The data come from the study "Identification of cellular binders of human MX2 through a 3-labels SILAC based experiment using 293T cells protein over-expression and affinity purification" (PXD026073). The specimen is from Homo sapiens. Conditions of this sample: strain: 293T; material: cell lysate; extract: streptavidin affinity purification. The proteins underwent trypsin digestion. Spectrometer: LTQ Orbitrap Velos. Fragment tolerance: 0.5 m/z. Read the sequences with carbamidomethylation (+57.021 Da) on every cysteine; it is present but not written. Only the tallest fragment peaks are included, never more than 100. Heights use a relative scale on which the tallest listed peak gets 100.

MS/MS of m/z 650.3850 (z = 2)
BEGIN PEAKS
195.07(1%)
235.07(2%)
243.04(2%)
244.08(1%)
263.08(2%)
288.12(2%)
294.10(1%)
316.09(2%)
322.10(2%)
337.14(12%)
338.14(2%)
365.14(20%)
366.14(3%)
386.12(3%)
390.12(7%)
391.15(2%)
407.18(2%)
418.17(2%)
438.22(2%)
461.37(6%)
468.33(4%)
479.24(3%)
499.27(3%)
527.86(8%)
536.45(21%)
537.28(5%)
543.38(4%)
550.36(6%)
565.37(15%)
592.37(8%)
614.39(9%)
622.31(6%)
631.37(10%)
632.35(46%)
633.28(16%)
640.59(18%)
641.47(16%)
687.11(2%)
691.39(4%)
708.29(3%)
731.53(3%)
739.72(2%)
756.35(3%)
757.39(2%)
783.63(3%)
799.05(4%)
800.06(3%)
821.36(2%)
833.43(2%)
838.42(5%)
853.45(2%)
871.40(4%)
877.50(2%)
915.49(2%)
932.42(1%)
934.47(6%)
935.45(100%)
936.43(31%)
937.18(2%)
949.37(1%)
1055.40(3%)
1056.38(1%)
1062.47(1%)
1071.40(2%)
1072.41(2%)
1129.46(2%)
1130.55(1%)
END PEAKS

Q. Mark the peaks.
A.
ion	m/z
y4	479.24
y5 +I	592.37
y6 +V	691.39
y7 +F	838.42
y8 +P	935.45
y8++	468.33
y10++ +GH	565.37
b4	365.14
b7 +PFV	708.29
a4	337.14
b4 13C	366.14
y8 13C	936.43

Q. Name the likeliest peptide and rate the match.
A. AVGHPFVIQLGR[+6.0201] - 99%

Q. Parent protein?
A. Exportin-1 (XPO1, O14980), residues 701 to 712.